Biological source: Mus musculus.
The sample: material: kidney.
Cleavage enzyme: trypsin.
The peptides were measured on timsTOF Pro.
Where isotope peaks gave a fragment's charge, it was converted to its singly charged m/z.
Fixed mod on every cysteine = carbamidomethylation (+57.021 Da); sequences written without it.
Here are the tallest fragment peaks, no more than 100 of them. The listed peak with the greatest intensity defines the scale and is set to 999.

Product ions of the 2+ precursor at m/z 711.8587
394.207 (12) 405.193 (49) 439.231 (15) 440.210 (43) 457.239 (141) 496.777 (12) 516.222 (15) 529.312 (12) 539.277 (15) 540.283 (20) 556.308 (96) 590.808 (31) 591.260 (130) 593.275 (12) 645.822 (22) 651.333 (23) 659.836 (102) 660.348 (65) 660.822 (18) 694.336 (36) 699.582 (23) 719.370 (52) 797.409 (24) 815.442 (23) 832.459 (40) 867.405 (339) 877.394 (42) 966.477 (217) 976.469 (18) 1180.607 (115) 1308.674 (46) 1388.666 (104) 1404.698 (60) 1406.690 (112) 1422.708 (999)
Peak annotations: 405.193 y(3), 439.231 b(3)-18, 440.210 b(3)-17, 457.239 b(3), 539.277 b(4)-17, 556.308 b(4), 590.808 y(9)^2, 591.260 y(5), 719.370 b(5), 832.459 b(6), 867.405 y(7), 966.477 y(8), 1180.607 y(9), 1308.674 y(10), 1422.708 prec
Potential peptides:
1) NQK(+86.04)VYIGEEEK (confidence 0.90)
Cleavages seen: 7 of 10
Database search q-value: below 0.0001
Protein: Phosphatidylinositol 5-phosphate 4-kinase type-2 gamma (Pip4k2c, Q91XU3)
Observed mass: 1421.703 Da
Residues whose order the peaks leave open: G7-E8, E9-K11